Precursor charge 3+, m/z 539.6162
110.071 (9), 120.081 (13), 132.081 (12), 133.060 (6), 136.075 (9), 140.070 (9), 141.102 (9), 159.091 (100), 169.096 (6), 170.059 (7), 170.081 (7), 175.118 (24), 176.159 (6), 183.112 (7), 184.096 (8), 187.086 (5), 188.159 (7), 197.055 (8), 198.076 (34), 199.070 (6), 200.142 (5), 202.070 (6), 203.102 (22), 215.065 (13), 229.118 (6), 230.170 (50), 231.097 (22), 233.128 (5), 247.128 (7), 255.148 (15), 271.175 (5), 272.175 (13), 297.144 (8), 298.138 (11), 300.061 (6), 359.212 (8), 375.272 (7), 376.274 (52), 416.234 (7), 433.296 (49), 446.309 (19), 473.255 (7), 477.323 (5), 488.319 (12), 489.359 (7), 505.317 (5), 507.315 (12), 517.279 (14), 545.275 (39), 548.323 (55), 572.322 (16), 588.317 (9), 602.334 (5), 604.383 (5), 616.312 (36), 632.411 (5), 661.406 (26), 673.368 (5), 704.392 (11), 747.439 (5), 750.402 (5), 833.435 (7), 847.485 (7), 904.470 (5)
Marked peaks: y1 (175.12) | cleaved tag (230.17) | y2-NH3 (271.18) | b1 (359.21) | b2 (416.23) | y4 (488.32) | a3 (517.28) | b3 (545.28) | a4 (588.32) | b4 (616.31) | y6 (704.39) | y7 (833.44) | y8 (904.47)
Hits:
1. [+229.1629]-EGEAPAESESLLR - very high, 99%
Mass error: +0.7 ppm
Share of listed intensity explained: 24%
Bond coverage: 9 of 12
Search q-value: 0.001
Protein match: DNA excision repair protein ERCC-5 (ERCC5, P28715)
Location: 690-702
Organism: Homo sapiens
Neutral mass: 1615.827 Da
Residues the ladder does not order: S8-E9, S10-L12

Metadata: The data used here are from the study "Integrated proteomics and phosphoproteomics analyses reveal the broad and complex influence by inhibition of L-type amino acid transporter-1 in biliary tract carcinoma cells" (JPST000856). Source species: Homo sapiens. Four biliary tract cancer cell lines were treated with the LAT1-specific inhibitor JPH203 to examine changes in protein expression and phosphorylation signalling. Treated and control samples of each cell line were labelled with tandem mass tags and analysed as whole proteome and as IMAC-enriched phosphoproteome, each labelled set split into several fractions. Recorded for this sample: strain: KKU-213; material: biliary tract cancer cells; extract: whole proteome. Protease for the digest: trypsin. The measurements were made on Q Exactive.